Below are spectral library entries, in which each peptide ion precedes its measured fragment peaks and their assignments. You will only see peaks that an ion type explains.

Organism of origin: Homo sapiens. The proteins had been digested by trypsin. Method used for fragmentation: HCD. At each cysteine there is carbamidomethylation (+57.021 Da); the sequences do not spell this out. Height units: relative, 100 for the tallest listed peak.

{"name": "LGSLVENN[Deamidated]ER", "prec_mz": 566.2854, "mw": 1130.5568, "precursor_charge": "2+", "mass_to_charge": [102.055, 143.118, 158.091, 171.113, 173.128, 175.119, 183.113, 185.164, 201.123, 213.159, 229.117, 240.133, 258.144, 304.161, 343.234, 353.217, 357.212, 371.227, 401.177, 419.187, 472.224, 533.229, 662.273, 761.340, 874.421, 1018.478], "I": [7, 9, 4, 21, 20, 25, 6, 35, 34, 14, 9, 31, 36, 100, 12, 10, 7, 5, 4, 10, 5, 22, 52, 42, 7, 16], "assignment": ["imm(E)", "a2", "y1-NH3", "b2", "int. SL-CO", "y1", "int. SL-H2O", "int. LV-CO", "int. SL", "int. LV", "int. VE", "b3-H2O", "b3", "y2", "a4", "b4-H2O", "int. GSLV", "b4", "y3-H2O", "y3", "y8-H2O^2", "y4", "y5", "y6", "y7", "y9"]}
ID confidence: very strong

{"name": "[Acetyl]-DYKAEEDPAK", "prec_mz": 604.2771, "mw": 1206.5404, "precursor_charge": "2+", "mass_to_charge": [129.102, 130.086, 136.076, 147.113, 169.097, 218.149, 292.165, 293.113, 303.097, 315.202, 430.228, 431.190, 444.230, 445.156, 449.198, 502.232, 520.242, 525.756, 559.274, 595.273, 649.285, 688.314, 741.352, 759.351, 875.337, 887.446, 893.358], "I": [70, 9, 11, 31, 6, 9, 6, 31, 19, 100, 7, 10, 8, 6, 5, 6, 13, 8, 18, 17, 10, 19, 5, 84, 9, 36, 13], "assignment": ["y1-H2O", "y1-NH3", "imm(Y)", "y1", "int. PA", "y2", "int. YK", "a2", "b2-H2O", "y3", "y4", "b3-H2O", "y8^2", "int. AEED", "b3", "b4-H2O", "b4", "y9^2", "y5", "prec-H2O^2", "b5", "y6", "y7-H2O", "y7", "b7-H2O", "y8", "b7"]}
ID confidence: very strong

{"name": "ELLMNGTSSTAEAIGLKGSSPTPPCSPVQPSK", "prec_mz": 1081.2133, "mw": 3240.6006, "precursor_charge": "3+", "mass_to_charge": [104.053, 129.102, 197.128, 215.139, 225.124, 243.135, 246.091, 331.199, 338.208, 356.219, 359.175, 442.232, 459.259, 487.259, 548.779, 601.301, 640.311, 641.299, 655.383, 827.416, 912.482, 969.006, 999.488, 1069.058, 1096.547, 1104.580, 1155.086, 1198.602, 1242.136, 1292.663, 1294.651, 1312.649, 1321.170, 1321.667, 1369.158, 1369.688, 1378.188, 1381.685, 1443.706, 1500.229, 1525.732, 1653.820], "I": [9, 12, 8, 54, 11, 100, 8, 61, 29, 78, 8, 11, 10, 8, 52, 8, 7, 7, 13, 7, 24, 9, 12, 17, 61, 13, 8, 21, 28, 11, 34, 11, 41, 73, 9, 14, 61, 10, 30, 7, 18, 8], "assignment": ["imm(M)", "y1-H2O", "int. PV", "a2", "b2-H2O", "b2", "int. MN", "y3", "b3-H2O", "b3", "int. LMN", "y4-NH3", "y4", "b4", "y10^2", "b5", "b6-H2O", "b6-NH3", "y6", "y16^2", "y18^2", "y19^2", "y9", "y21^2", "y10", "y22^2", "y23^2", "y24^2", "y25^2", "y26^2", "y12", "y27-NH3^2", "y27^2", "y27^2 isotope", "y28-H2O^2", "y28-NH3^2", "y28^2", "y13", "y29^2", "y30^2", "y15", "y16"]}
ID confidence: very strong

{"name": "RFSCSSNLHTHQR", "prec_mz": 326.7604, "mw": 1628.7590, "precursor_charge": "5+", "mass_to_charge": [110.072, 112.087, 120.081, 133.044, 157.109, 175.119, 276.182, 285.167, 289.115, 303.178, 304.177, 330.670, 339.677, 363.214, 373.199, 391.210, 396.220, 440.237, 453.239, 496.756, 523.277, 541.285, 678.344], "I": [89, 33, 51, 40, 13, 30, 40, 4, 4, 15, 100, 4, 7, 11, 15, 35, 4, 34, 6, 7, 5, 61, 23], "assignment": ["imm(H)", "imm(R-NH3)", "imm(F)", "imm(C(cam))", "y1-H2O", "y1", "a2", "y2-H2O", "int. SSN", "y2", "b2", "y5-H2O^2", "y5^2", "a3", "b3-H2O", "b3", "y6^2", "y3", "y7^2", "y8^2", "y4-H2O", "y4", "y5"]}
ID confidence: very strong